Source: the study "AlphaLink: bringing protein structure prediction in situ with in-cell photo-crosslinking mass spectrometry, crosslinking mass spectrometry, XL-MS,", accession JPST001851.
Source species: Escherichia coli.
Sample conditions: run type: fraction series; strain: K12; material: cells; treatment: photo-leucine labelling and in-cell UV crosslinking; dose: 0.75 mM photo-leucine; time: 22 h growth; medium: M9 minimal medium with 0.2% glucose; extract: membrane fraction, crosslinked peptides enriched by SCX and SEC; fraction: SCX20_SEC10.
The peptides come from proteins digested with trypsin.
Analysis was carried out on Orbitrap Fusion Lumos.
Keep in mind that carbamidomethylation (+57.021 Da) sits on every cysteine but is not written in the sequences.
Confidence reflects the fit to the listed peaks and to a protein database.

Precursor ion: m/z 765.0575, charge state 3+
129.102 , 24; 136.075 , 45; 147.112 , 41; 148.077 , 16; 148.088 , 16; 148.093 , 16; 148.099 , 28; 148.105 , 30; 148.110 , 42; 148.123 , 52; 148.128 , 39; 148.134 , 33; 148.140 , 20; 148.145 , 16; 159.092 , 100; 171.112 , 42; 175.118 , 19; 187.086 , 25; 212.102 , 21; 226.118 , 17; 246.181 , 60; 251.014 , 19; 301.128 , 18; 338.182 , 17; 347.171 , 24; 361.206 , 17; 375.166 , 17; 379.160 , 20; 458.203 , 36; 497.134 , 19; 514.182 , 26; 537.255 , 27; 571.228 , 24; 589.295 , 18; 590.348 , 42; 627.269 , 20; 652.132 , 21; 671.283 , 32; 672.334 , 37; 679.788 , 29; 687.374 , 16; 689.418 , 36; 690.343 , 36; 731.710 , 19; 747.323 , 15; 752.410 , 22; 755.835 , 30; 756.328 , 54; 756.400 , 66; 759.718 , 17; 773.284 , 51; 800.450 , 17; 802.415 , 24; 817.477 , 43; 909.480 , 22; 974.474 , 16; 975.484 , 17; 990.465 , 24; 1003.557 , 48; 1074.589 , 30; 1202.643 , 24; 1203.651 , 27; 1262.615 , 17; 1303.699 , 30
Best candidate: TPGGYTIWNTGAAWQVTKDVK
Probability correct: 0.99
Not ruled out: none in contention
Mods: none
Formula: C105H157N27O31
Matched intensity: 48%
Bonds covered: 12 of 20
Residues the ladder does not order: T1-Y5, T6-I7, W8-N9, G11-A12, T17-K18
Assigned peaks: 159.092 W immonium | 246.181 y(2) | 1003.557 y(8) | 136.075 Y immonium | 817.477 y(7) | 590.348 y(5) | 171.112 a(2) | 147.112 y(1) | 672.334 b(7)-H2O | 689.418 y(6) | 690.343 b(7) | 458.203 b(5)-H2O | 1074.589 y(9) | 1303.699 y(12) | 1203.651 y(11) 13C | 1202.643 y(11) | 129.102 y(1)-H2O | 990.465 b(9) | 802.415 y(14)^2 | 909.480 y(16)^2 | 212.102 internal-PGG | 379.160 internal-GGYT | 589.295 internal-PGGYTI | 301.128 internal-WN | 361.206 y(3) | 800.450 y(7)-NH3 | 375.166 internal-PGGY